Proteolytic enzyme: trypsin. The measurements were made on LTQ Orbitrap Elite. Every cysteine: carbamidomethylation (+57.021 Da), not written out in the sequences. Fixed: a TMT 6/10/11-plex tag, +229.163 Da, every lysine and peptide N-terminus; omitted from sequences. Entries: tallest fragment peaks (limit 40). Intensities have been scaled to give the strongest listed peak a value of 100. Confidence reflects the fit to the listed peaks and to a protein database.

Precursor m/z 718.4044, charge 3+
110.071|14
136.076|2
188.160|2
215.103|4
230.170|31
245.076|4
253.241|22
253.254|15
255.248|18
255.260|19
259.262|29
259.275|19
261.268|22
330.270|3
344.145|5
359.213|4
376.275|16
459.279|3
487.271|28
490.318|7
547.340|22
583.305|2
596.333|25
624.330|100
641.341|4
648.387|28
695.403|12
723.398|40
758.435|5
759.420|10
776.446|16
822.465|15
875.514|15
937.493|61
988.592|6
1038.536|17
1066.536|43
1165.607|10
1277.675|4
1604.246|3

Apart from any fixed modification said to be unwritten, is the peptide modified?
No modifications to list.

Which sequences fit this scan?
EQHVVDEVIVQTGNK
Certainty: confident

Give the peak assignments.
b3 624.330
b6 937.493
b7 1066.536
b4 723.398
whole tag 230.170
b2 487.271
y4 648.387
a3 596.333
y3 547.340
a7 1038.536
y5 776.446
y1 376.275
y6 875.514
b5 822.465
immonium H 110.071
a4 695.403
b8 1165.607
y5-NH3 759.420
y2 490.318
y7 988.592
int(VDE) 344.145
y5-H2O 758.435
int(DE) 245.076
b1 359.213
int(VD) 215.103
a2 459.279
b8 2+ 583.305

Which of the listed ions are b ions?
b1, b2, b3, b4, b5, b6, b7 and b8.

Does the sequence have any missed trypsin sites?
Missed cleavages: none.

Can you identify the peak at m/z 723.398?
Peak at m/z 723.398, assigned b4: the first 4 residues (EQHV), charge 1+.

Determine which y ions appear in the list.
y1, y2, y3, y4, y5, y6 and y7.